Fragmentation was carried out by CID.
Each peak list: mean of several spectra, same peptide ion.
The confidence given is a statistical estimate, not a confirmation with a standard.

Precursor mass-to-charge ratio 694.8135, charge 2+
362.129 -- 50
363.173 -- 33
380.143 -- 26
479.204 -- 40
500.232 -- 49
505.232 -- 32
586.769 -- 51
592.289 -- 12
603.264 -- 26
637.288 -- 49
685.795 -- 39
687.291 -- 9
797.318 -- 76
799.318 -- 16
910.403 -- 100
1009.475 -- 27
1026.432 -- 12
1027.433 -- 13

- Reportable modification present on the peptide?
  Yep: carbamidomethylation on C6.

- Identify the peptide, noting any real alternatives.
  DTYVLC[Carbamidomethyl]HHGMR (confidence 99%)

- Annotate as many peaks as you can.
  [(362.129, "b3-H2O"), (363.173, "y3"), (380.143, "b3"), (479.204, "b4"), (500.232, "y4"), (505.232, "y8++"), (586.769, "y9++"), (592.289, "b5"), (637.288, "y5"), (685.795, "precursor-H2O++"), (797.318, "y6"), (910.403, "y7"), (1009.475, "y8"), (1026.432, "b8"), (1027.433, "b8 isotope")]

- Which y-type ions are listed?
  y3, y4, y5, y6, y7, y8 and y9.

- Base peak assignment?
  The ion y7 gives the peak at m/z 910.403; it corresponds to the last 7 residues (LCHHGMR), charge 1+.